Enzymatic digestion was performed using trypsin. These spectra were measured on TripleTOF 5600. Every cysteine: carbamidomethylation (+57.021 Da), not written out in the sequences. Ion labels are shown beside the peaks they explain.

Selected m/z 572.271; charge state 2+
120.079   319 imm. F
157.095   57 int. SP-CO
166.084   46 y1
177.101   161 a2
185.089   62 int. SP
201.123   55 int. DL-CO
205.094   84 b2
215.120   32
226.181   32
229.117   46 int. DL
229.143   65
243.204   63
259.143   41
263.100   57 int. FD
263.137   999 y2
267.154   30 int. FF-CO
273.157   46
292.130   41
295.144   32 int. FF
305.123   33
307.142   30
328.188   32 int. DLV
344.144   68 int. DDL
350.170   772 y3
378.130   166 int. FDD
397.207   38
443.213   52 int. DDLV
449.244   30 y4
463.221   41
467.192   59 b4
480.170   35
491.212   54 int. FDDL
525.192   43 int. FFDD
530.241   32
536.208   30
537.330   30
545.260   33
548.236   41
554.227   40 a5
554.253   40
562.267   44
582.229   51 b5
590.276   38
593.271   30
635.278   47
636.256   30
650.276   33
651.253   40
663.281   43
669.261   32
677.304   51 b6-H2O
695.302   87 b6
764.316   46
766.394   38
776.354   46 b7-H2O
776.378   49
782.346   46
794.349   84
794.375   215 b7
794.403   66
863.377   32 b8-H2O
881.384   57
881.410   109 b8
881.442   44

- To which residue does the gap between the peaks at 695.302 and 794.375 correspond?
  Subtraction gives 99.073, which matches the residue mass of valine (V) (99.068).

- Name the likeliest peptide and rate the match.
  1. GFFDDLVSPF: 99%

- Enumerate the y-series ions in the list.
  y1, y2, y3 and y4.

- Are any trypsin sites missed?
  It has none.

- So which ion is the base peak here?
  At m/z 263.137: y2, corresponding to the last 2 residues (PF), charge 1+.

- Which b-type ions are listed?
  b2, b4, b5, b6, b7 and b8.